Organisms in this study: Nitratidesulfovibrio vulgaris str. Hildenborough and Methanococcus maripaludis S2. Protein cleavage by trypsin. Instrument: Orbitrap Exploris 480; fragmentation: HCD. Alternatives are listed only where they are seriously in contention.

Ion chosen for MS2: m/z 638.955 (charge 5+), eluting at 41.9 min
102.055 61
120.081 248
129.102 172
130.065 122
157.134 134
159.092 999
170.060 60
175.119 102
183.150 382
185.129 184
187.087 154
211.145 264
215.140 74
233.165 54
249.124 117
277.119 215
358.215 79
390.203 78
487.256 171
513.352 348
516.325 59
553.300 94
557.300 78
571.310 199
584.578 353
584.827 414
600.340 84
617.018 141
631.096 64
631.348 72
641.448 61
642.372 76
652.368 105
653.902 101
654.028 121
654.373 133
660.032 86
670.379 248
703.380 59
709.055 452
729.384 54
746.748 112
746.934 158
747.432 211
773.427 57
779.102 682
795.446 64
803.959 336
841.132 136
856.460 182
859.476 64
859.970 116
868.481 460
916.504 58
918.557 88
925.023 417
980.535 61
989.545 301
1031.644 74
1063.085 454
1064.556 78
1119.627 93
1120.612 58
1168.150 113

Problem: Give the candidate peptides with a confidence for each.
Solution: LAVETGVWPLFEIENGEFKLNYKPLKR, very strong

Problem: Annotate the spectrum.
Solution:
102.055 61 immonium E
120.081 248 immonium F
129.102 172 unknown
130.065 122 unknown
157.134 134 a2
159.092 999 immonium W
170.060 60 unknown
175.119 102 y1
183.150 382 internal PL-CO
185.129 184 b2
187.087 154 unknown
211.145 264 internal PL
215.140 74 unknown
233.165 54 unknown
249.124 117 internal FE-CO
277.119 215 internal FE
358.215 79 internal PLF
390.203 78 internal LFE
487.256 171 internal PLFE
513.352 348 y4
516.325 59 y8++
553.300 94 b6-H2O
557.300 78 unknown
571.310 199 b6
584.578 353 unknown
584.827 414 unknown
600.340 84 internal PLFEI
617.018 141 y15+++
631.096 64 unknown
631.348 72 unknown
641.448 61 y5
642.372 76 unknown
652.368 105 b7-H2O
653.902 101 y10++
654.028 121 unknown
654.373 133 unknown
660.032 86 y16+++
670.379 248 b7
703.380 59 unknown
709.055 452 y17+++
729.384 54 internal PLFEIE
746.748 112 y18+++
746.934 158 y12++
747.432 211 y12++ 13C
773.427 57 unknown
779.102 682 y19+++
795.446 64 y13-NH3++
803.959 336 y13++
841.132 136 y20+++
856.460 182 b8
859.476 64 y14-H2O++
859.970 116 y14-NH3++
868.481 460 y14++
916.504 58 y15-NH3++
918.557 88 y7
925.023 417 y15++
980.535 61 y16-H2O++
989.545 301 y16++
1031.644 74 y8
1063.085 454 y17++
1064.556 78 unknown
1119.627 93 y18++
1120.612 58 unknown
1168.150 113 y19++

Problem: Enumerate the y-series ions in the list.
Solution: y1, y4, y5, y7, y8, y10, y12, y13, y14, y15, y16, y17, y18, y19 and y20.

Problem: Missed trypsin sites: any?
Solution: It contains 2, located after K19 and K26.

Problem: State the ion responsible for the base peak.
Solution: m/z 159.092 corresponds to immonium W, i.e. the immonium ion of tryptophan.